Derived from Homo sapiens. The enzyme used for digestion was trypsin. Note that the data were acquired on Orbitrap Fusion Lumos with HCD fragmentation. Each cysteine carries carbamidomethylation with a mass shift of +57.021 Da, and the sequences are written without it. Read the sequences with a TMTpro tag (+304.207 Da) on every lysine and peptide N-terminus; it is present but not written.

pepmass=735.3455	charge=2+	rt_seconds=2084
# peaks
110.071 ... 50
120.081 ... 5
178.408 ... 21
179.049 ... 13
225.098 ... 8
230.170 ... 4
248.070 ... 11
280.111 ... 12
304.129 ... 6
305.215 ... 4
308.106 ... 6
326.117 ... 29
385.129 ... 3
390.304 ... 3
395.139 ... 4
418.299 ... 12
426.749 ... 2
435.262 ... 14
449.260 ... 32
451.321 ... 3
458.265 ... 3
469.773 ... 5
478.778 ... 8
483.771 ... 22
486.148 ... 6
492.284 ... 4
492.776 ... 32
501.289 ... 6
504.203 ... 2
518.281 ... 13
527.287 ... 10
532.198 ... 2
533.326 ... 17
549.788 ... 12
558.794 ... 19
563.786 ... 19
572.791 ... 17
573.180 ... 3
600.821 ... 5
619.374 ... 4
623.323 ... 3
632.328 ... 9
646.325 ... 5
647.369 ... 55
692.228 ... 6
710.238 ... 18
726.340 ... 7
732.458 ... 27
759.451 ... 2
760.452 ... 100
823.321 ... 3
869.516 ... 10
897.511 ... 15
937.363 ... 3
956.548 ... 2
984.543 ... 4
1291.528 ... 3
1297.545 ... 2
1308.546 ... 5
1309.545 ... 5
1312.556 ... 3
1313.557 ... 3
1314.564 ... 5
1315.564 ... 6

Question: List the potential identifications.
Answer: LDNLHSCFC [confident, 99%]

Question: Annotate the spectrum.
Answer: [(110.07, "immonium H"), (120.08, "immonium F"), (179.05, "y1"), (225.10, "int. HS"), (248.07, "int. SC"), (305.22, "intact tag"), (308.11, "y2-H2O"), (326.12, "y2"), (385.13, "int. HSC"), (390.30, "a1"), (395.14, "int. SCF"), (418.30, "b1"), (449.26, "b5++"), (483.77, "b6-H2O++"), (486.15, "y3"), (492.78, "b6++"), (532.20, "int. HSCF"), (533.33, "b2"), (563.79, "b7-H2O++"), (572.79, "b7++"), (573.18, "y4"), (619.37, "a3"), (646.33, "b8++"), (647.37, "b3"), (692.23, "y5-H2O"), (710.24, "y5"), (726.34, "precursor-H2O++"), (732.46, "a4"), (760.45, "b4"), (823.32, "y6"), (869.52, "a5"), (897.51, "b5"), (937.36, "y7"), (956.55, "a6"), (984.54, "b6")]

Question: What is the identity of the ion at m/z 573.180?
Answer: That's y4 at m/z 573.180, in other words the last 4 residues (SCFC), charge 1+.

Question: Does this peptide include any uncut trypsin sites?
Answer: No missed cleavages.